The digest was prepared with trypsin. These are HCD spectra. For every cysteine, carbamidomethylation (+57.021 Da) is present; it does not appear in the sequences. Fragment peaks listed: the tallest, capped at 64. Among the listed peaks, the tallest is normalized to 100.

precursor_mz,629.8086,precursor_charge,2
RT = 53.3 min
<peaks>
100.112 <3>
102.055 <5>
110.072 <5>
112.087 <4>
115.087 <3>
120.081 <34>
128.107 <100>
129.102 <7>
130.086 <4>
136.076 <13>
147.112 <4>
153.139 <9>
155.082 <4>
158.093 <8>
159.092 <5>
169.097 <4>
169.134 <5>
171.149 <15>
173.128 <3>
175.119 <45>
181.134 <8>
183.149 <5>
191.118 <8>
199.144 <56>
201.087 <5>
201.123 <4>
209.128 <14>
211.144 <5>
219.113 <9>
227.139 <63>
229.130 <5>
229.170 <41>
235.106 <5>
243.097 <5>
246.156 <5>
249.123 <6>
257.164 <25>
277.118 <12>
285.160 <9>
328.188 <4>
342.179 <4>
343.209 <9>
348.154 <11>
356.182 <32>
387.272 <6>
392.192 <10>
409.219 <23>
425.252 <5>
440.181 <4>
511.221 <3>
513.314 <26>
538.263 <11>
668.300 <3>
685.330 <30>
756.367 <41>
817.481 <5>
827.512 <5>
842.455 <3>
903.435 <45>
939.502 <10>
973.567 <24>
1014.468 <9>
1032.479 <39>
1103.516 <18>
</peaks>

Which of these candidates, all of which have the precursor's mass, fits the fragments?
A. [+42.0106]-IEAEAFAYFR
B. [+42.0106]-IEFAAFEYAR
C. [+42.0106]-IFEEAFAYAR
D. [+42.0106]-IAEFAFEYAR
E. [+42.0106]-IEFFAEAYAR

It is D, [+42.0106]-IAEFAFEYAR.

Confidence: very high
What each peak is: 102.055 -> Imm-E; 112.087 -> Imm-R-NH3; 120.081 -> Imm-F; 128.107 -> a1; 136.076 -> Imm-Y; 158.093 -> y1-NH3; 175.119 -> y1; 191.118 -> int(FA-CO); 199.144 -> a2; 201.087 -> int(AE); 209.128 -> b2-H2O; 219.113 -> int(FA); 227.139 -> b2; 229.130 -> y2-NH3; 235.106 -> int(YA); 246.156 -> y2; 249.123 -> int(EF-CO); 277.118 -> int(EF); 328.188 -> a3; 348.154 -> int(AEF); 356.182 -> b3; 392.192 -> y3-NH3; 409.219 -> y3; 440.181 -> int(FEY); 511.221 -> int(AFEY); 538.263 -> y4; 668.300 -> y5-NH3; 685.330 -> y5; 756.367 -> y6; 903.435 -> y7; 1014.468 -> y8-H2O; 1032.479 -> y8; 1103.516 -> y9